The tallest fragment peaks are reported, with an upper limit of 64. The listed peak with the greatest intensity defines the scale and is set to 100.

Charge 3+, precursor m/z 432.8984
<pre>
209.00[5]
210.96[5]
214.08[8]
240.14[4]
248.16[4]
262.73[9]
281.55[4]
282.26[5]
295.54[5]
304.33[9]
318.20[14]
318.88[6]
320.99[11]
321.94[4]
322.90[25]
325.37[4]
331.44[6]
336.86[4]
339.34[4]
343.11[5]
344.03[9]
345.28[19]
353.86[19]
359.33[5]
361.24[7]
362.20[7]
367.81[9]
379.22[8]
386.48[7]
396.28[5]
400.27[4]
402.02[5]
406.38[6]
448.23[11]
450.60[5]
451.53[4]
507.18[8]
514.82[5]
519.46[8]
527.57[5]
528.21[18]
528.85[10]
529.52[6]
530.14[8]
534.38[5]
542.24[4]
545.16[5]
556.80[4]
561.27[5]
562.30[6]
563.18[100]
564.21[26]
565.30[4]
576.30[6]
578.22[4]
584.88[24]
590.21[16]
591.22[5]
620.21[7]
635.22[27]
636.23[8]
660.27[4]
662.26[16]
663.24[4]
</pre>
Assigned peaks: 248.16 -> y2 +TK, 448.23 -> y4 +SL, 563.18 -> y5 +D, 662.26 -> y6 +V, 528.21 -> y9^2 +HQQ, 584.88 -> y10^2 +L, 379.22 -> b3 +(cam)-ALH, 507.18 -> b4 +Q, 635.22 -> b5 +Q, 318.20 -> b5^2, 367.81 -> b6^2 +V, 343.11 -> y3-H2O, 214.08 -> a2, 564.21 -> y5 iso1, 636.23 -> b5 iso1, 663.24 -> y6 iso1
Proposed peptide: (cam)-ALHQQVDSLTK
Confidence: moderate, 75%
Competing matches: ALH(cam)QQVDSLTK - very weak, 10%
The peaks do not settle the modification site.
Observed mass: 1295.673 Da

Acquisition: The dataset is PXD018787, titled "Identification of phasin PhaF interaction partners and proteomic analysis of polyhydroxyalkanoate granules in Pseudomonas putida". The sample under study is from Pseudomonas putida KT2440. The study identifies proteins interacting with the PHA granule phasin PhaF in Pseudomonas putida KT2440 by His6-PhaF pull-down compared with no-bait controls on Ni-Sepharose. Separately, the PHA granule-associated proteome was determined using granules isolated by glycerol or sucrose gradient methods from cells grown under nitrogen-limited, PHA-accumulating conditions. Sample details: strain: KT2440; material: soluble cell lysate, Ni-Sepharose eluate; treatment: His6-PhaF bait pull-down; medium: M63 nitrogen-limited minimal medium with 15 mM sodium octanoate; time: 24 hours; extract: Ni-Sepharose affinity elution. Digestion protease: trypsin. Measured on LTQ Orbitrap Velos (CID). Low-resolution MS/MS; allow 0.5 m/z on fragment masses.